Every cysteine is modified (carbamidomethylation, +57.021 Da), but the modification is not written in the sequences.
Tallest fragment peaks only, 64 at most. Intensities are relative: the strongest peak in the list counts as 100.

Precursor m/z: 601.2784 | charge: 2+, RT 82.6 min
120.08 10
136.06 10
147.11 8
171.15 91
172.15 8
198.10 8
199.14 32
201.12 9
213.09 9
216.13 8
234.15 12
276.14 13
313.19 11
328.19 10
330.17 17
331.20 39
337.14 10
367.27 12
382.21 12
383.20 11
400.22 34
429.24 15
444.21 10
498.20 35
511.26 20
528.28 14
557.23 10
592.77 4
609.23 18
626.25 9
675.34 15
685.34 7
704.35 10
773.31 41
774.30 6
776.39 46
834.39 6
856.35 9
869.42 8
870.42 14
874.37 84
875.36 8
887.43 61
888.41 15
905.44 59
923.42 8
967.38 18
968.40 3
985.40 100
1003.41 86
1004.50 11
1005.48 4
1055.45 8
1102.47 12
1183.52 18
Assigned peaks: y_1 +K (147.11); y_2 +S (234.15); y_3 +P (331.20); y_4 +S[Phospho] (498.20); y_5 +Q (626.25); y_6 +F (773.31); y_7 +T (874.37); y_8 +E (1003.41); y_9 +V (1102.47); b_2 +VV (199.14); b_3 +E (328.19); b_4 +T (429.24); b_6 +FQ (704.35); b_8 +S[Phospho]P (968.40); b_9 +S (1055.45); y_2-H2O (216.13); y_3-H2O (313.19); y_4-H3PO4 (400.22); y_5-H3PO4 (528.28); y_5-NH3 (609.23); y_6-H3PO4 (675.34); y_7-H3PO4 (776.39); y_7-H2O (856.35); y_8-H3PO4 (905.44); y_8-H2O (985.40); y_9-H3PO4 (1004.50); b_8-H3PO4 (870.42); a_2 (171.15); prec-NH3++ (592.77); F immonium (120.08)
Assignment: VVETFQS[Phospho]PSK [0.95]
Modified residues: phosphorylation on S7
Bonds covered: 9 of 9
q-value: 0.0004
Stretches of unproven order: none

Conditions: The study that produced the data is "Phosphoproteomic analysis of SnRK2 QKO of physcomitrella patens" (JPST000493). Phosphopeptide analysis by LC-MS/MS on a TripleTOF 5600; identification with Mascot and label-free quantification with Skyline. Conditions of this sample: organism: Physcomitrella patens. Enzyme: trypsin. Acquisition instrument: TripleTOF 5600.